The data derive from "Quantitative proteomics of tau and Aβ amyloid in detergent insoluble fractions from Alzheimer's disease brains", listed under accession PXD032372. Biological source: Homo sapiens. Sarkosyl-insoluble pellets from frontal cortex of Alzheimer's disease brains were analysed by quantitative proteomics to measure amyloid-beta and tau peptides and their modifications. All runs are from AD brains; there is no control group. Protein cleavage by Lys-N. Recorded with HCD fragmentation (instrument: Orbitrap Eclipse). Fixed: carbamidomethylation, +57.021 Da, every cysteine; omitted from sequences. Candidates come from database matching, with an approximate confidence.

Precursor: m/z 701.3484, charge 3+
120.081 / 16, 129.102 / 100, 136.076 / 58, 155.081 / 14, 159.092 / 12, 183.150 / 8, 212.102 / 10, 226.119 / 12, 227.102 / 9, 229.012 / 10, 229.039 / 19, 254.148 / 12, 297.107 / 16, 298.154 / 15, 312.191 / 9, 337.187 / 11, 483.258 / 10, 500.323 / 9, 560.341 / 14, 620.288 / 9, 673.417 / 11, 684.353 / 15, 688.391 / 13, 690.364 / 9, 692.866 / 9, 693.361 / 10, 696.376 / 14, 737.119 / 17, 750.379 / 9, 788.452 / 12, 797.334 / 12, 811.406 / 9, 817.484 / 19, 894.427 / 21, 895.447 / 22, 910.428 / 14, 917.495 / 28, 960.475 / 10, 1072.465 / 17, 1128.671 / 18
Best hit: KWPEVDDDSIEDLGEVKK
Reliability: 90%
Formula: C92H144N22O34; Calculated mass: 2101.0215 Da; Backbone bonds with an ion: 6 of 17; Source protein: Density-regulated protein (DENR, O43583); Position in protein: 181-198; Taxon: Homo sapiens; Order not shown by the fragments: K1-W2, P3-S9, G14-K18
Interpreted peaks: 560.341: y5; 673.417: y6; 788.452: y7; 917.495: y8; 894.427: y16^2; 1072.465: b9; 129.102: y1-18; 298.154: b2-17; 159.092: imm W